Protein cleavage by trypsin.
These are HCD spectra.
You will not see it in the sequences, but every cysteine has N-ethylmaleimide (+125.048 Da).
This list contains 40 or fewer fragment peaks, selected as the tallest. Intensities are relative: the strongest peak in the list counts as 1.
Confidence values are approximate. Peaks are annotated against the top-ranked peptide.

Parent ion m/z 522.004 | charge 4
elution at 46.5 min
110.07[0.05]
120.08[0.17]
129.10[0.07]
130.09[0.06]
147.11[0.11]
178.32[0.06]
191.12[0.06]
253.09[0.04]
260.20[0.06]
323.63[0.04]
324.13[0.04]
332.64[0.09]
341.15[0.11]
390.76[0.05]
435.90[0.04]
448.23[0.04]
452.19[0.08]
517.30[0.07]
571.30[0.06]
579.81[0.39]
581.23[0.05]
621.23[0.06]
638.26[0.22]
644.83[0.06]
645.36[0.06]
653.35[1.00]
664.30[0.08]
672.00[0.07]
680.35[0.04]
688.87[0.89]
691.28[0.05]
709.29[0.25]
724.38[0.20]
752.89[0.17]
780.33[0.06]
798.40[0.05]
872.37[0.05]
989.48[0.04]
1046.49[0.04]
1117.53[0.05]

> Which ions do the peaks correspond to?
147.11 -> y1 | 260.20 -> y2 | 517.30 -> y4 | 645.36 -> y5 | 579.81 -> y9^2+ | 653.35 -> y10^2+ | 435.90 -> y10^3+ | 688.87 -> y11^2+ | 724.38 -> y12^2+ | 752.89 -> y13^2+ | 672.00 -> y17^3+ | 324.13 -> b3 | 452.19 -> b4 | 581.23 -> b5 | 638.26 -> b6 | 709.29 -> b7 | 780.33 -> b8 | 129.10 -> y1-18 | 130.09 -> y1-17 | 571.30 -> y9-17^2+ | 644.83 -> y10-17^2+ | 680.35 -> y11-17^2+ | 621.23 -> b6-17 | 691.28 -> b7-18 | 253.09 -> int DH | 110.07 -> immonium H | 120.08 -> immonium F

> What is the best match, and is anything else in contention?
{"ADHQEGAAFDRELQEQLK": 0.99}

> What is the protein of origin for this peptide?
RHTO0S13e01486g1_1 (RHTO0S_13e01486g, A0A061BBQ4, Rhodotorula toruloides), residues 134 to 151; the same sequence is also encoded elsewhere (other genes: 2).

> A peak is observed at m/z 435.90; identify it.
You are looking at y10^3+ at m/z 435.90, which corresponds to the last 10 residues (FDRELQEQLK), charge 3+.